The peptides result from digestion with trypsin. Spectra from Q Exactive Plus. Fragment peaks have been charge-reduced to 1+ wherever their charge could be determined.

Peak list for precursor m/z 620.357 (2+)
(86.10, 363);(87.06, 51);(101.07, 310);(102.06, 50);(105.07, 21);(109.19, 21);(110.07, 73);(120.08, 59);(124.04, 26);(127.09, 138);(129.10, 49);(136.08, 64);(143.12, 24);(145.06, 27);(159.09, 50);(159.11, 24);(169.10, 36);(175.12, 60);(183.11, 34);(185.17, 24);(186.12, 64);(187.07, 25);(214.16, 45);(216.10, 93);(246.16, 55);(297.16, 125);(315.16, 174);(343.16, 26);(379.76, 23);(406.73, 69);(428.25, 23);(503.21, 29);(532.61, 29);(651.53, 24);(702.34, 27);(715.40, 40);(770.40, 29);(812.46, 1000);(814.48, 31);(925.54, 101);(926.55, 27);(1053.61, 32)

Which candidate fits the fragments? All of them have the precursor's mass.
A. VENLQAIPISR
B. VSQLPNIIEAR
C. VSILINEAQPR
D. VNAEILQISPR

B, that is, VSQLPNIIEAR.

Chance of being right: 99%
Fragment annotation:
812.46: y7
86.10: imm(L/I)
101.07: imm(Q)
315.16: b3
297.16: b3-H2O
925.54: y8
216.10: SQ internal
406.73: y7++
175.12: y1
246.16: y2
87.06: imm(N)
102.06: imm(E)
715.40: y6
169.10: b2-H2O
1053.61: y9
159.11: a2
428.25: b4